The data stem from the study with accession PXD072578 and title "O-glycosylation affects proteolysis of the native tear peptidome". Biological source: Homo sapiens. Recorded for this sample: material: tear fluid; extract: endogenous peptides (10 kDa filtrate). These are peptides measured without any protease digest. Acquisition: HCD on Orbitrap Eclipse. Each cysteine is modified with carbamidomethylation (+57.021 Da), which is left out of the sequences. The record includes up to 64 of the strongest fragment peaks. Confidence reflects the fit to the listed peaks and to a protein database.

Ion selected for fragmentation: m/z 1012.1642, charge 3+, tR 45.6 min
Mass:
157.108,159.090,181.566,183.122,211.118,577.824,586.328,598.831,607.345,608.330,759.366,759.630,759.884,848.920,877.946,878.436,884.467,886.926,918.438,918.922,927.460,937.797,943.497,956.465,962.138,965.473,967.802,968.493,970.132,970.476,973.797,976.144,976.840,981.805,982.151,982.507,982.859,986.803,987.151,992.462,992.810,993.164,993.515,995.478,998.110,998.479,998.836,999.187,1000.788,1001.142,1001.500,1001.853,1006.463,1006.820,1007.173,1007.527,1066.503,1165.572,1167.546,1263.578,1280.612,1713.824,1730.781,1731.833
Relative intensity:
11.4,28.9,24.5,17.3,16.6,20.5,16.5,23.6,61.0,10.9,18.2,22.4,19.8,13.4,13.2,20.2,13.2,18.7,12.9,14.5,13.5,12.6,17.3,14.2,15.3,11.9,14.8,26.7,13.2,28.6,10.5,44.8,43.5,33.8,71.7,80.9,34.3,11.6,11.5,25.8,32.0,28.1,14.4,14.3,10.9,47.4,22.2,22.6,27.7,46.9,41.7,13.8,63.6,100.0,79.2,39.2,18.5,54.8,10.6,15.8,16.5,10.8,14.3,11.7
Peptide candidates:
* RAWVAWRNRCQNRDVRQYVQGCGV (0.60)
Neutral mass: 3033.471 Da
Fragment ions:
159.090 → Imm-W
211.118 → b2-NH3
598.831 → b9^2
877.946 → b13^2
1066.503 → y9
1165.572 → y10
1263.578 → y11-NH3
1280.612 → y11